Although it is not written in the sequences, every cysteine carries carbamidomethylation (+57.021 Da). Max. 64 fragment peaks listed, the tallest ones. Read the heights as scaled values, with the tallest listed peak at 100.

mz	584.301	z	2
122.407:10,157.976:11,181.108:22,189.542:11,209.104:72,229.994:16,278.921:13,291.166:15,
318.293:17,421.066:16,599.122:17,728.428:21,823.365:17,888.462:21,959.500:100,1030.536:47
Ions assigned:
291.166 → y3
728.428 → y7
888.462 → y8
959.500 → y9
1030.536 → y10
209.104 → b2
181.108 → a2
Rank 1: HAACPVLQGSK
Est. probability: 0.99
Next best: nothing close
Mods: only the fixed ones | Molecular formula: C49H82N16O15S | Theoretical neutral mass: 1166.5866 Da | Order taken from the database: P5-Q8, G9-K11

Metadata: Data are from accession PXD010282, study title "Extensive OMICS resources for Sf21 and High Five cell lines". The study's record names Spodoptera frugiperda and Trichoplusia ni. Sample details: strain: High Five; material: cells; extract: tryptic peptides, high pH reversed-phase prefractionated; method: MaxQuant Andromeda peak list, HCD FTMS. The sample was digested using trypsin. Note that fragments of known charge are reported as if singly charged.